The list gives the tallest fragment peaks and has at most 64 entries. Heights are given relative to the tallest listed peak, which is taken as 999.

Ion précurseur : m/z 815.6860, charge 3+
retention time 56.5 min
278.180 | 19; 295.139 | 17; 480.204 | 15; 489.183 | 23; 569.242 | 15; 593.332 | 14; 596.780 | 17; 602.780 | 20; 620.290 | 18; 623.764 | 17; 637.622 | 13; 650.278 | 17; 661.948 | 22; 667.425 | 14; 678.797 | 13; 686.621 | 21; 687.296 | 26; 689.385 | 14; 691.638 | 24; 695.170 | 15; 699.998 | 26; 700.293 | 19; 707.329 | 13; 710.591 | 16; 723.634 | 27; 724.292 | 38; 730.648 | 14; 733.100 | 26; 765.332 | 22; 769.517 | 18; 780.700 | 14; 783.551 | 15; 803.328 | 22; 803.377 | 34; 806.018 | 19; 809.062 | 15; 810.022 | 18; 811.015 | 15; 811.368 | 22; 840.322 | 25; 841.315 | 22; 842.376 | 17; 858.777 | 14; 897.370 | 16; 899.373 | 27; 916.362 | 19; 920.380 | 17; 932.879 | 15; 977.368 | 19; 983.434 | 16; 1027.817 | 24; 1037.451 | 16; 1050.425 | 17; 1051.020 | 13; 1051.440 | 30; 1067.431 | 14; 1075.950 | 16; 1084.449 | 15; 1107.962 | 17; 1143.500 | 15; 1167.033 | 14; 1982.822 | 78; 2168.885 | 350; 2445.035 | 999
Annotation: 840.322 is y6 | 977.368 is y7 | 489.183 is y7++ | 899.373 is y14++ | 1982.822 is y16 | 2168.885 is y18 | 723.634 is y18+++ | 569.242 is b10++ | 803.377 is b14++ | 1084.449 is b18++ | 1075.950 is b18-NH3++ | 810.022 is prec-NH3+++ | 2445.035 is prec
Best hit: YIADGKDC[+57.0215]VDAFLHC[+57.0215]C[+57.0215]NQMK (0.90)
Modifications: carbamidomethylation on C8, carbamidomethylation on C15 and carbamidomethylation on C16
Theoretical neutral mass: 2444.0381 Da
Precursor mass error: -0.8 ppm
Matched intensity: 64%
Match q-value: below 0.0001
Observed mass: 2444.036 Da
Stretches of unproven order: Y1-I2, A3-D4, G5-K6, D7-D10, A11-L13, C15-Q18, M19-K20

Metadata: Cleaved with trypsin. Mass spectrometer: timsTOF Pro.